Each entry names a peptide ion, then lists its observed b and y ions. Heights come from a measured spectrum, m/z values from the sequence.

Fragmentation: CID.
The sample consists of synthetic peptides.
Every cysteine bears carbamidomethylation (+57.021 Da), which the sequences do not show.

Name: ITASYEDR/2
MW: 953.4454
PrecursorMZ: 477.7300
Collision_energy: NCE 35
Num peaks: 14
175.119 2 y1
215.139 25 b2
286.176 1 b3
290.146 3 y2
370.664 4 y6^2
373.208 5 b4
419.188 9 y3
421.188 4 y7^2
536.271 2 b5
582.252 15 y4
669.284 25 y5
740.321 100 y6
780.341 2 b7
841.369 14 y7

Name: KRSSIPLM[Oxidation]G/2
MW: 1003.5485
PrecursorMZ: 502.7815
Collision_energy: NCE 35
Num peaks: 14
223.075 22 y2
285.203 2 b2
336.159 2 y3
391.748 10 b7^2
433.212 100 y4
438.734 1 y8^2
459.267 1 b4
465.266 60 b8^2
546.296 3 y5
572.352 91 b5
669.404 3 b6
720.360 1 y7
782.488 28 b7
876.461 2 y8

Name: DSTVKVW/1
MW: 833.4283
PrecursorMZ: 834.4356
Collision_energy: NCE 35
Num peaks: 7
304.166 2 y2
403.182 15 b4
432.261 10 y3
531.277 12 b5
630.346 100 b6
632.377 2 y5
719.409 8 y6